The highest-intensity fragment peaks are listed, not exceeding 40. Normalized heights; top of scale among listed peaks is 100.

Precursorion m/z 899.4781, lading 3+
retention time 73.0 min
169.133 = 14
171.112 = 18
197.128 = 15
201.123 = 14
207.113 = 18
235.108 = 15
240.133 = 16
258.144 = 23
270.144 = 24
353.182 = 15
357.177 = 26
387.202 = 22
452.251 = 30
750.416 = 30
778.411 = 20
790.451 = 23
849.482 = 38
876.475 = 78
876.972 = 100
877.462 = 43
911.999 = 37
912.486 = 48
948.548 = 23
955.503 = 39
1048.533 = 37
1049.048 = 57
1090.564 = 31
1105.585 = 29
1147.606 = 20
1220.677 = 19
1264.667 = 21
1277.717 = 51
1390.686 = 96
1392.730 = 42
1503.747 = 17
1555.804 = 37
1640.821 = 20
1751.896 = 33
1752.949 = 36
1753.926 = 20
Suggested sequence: STVSLIWSAPVYDGGSKVVGYIIER
How sure: 90%
Chemical formula: C124H194N30O37; Calculated monoisotopic mass: 2695.4221 Da; Precursor mass error: -3.6 ppm; Share of listed intensity explained: 48%; Bonds covered: 11 of 24; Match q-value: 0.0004; Protein: Titin (Ttn, A2ASS6); Species: Mus musculus; Precursor neutral mass: 2695.412 Da; Stretches of unproven order: S1-I6, P10-V11, G15-K17, G20-R25
Fragment annotation: b3-H2O (270.144), b4-H2O (357.177), internal IWS (387.202), y6 (750.416), y14^2+ (778.411), y7 (849.482), y16^2+ (876.475), y16^2+ isotope (876.972), y17^2+ (911.999), y8 (948.548), y18^2+ (955.503), y19^2+ (1048.533), y11 (1220.677), y12 (1277.717), y13 (1392.730), y14 (1555.804)

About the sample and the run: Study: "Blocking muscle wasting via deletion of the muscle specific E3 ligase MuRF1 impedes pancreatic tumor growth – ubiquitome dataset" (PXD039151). Sample species: Mus musculus. Sample conditions: material: tibialis anterior muscle (pooled); extract: diGly (K-ε-GG) ubiquitin remnant peptide enrichment. The proteins underwent trypsin digestion. Instrument: Orbitrap Fusion Lumos; fragmentation: HCD.